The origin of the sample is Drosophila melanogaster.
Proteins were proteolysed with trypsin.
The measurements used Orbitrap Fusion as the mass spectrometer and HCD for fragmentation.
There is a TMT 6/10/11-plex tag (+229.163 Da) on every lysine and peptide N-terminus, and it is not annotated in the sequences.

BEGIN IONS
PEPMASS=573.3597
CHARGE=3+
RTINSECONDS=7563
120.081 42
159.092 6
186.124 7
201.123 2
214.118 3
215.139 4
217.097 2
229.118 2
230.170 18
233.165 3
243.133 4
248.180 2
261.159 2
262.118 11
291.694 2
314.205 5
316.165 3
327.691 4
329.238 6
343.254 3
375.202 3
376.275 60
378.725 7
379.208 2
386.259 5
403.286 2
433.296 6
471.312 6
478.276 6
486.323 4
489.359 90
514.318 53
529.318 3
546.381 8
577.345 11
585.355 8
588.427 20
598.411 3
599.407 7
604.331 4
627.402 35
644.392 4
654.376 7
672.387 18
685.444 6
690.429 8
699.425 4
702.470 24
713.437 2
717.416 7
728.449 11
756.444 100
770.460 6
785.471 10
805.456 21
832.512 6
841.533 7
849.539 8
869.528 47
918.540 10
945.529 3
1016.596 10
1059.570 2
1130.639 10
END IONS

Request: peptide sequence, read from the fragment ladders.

In neutral form, the 3+ precursor at m/z 573.3597 has a mass of 1717.057 Da.

In the y series, reading runs from the C-terminus and begins at water plus a proton (19.018):
y1 376.275: +357.257 = K(+229.16)
y2 489.359: +113.084 = L/I
y3 588.427: +99.068 = V
y4 702.470: +114.043 = N
y5 849.539: +147.069 = F
Going from the last y ion to the whole peptide (MH+): 868.53 = a gap that this step does not resolve

b series (read from the N-terminus; start 1.007, a proton):
b1 329.238: +328.231 = V with the terminal +229.16
b2 386.259: +57.021 = G
b3 514.318: +128.059 = Q
b4 627.402: +113.084 = L/I
b5 756.444: +129.042 = E
b6 869.528: +113.084 = L/I
b7 1016.596: +147.068 = F
b8 1130.639: +114.043 = N
Spacing between the final b ion and MH+ minus water: 569.41 = a gap that this step does not resolve

The peptide in the match is VGQIELFNVLK, at 1717.054 Da by calculation. The masses do not tell L from I, so that choice is not read from the ladders.

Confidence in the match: 99%
Annotated peaks:
* 756.444 = b5
* 489.359 = y2
* 376.275 = y1
* 514.318 = b3
* 869.528 = b6
* 120.081 = immonium F
* 627.402 = b4
* 702.470 = y4
* 588.427 = y3
* 230.170 = whole tag
* 728.449 = a5
* 262.118 = internal-FN
* 1130.639 = b8
* 1016.596 = b7
* 849.539 = y5
* 599.407 = a4
* 841.533 = a6
* 186.124 = internal-NV-CO
* 832.512 = y5-NH3
* 685.444 = y4-NH3
* 329.238 = b1
* 386.259 = b2
* 215.139 = internal-IE-CO
* 486.323 = a3
* 243.133 = internal-IE
* 233.165 = internal-LF-CO
* 375.202 = internal-LFN
* 214.118 = internal-NV
* 261.159 = internal-LF
Probably mixed in: VSMGIIDNIIGK, charge 3, m/z 573.35; its peaks: y2 433.296, y3 546.381, b4 604.331, b5 717.416, b7 945.529, b8 1059.570